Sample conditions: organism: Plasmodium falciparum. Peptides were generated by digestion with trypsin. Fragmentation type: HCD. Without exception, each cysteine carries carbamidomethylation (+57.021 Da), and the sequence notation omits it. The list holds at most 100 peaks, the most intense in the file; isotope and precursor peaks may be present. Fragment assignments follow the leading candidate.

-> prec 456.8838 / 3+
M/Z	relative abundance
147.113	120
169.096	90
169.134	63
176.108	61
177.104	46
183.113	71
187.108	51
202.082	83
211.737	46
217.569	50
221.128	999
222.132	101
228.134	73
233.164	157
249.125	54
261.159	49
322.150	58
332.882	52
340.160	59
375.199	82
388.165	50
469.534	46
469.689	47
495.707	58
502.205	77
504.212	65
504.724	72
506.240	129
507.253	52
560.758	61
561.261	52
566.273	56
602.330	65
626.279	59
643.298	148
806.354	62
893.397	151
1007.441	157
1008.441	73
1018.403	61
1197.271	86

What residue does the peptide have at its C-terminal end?
K (lysine).

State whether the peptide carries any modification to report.
No, none to report.

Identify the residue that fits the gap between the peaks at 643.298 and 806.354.
Taking the difference yields 163.056, in agreement with tyrosine (Y), residue mass 163.063.

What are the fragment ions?
* 147.113 = y1
* 261.159 = y2
* 375.199 = y3
* 506.240 = y4
* 643.298 = y5
* 322.150 = y5^2+
* 806.354 = y6
* 893.397 = y7
* 1007.441 = y8
* 504.212 = y8^2+
* 560.758 = y9^2+
* 249.125 = b2
* 626.279 = y5-NH3
* 495.707 = y8-NH3^2+
* 221.128 = a2
* 202.082 = internal NS
* 228.134 = internal IN
* 388.165 = internal SYH
* 502.205 = internal NSYH
* 222.132 = a2 M+1
* 561.261 = y9^2+ M+1
* 1008.441 = y8 M+1

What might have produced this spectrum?
TFINSYHMNNK (99%)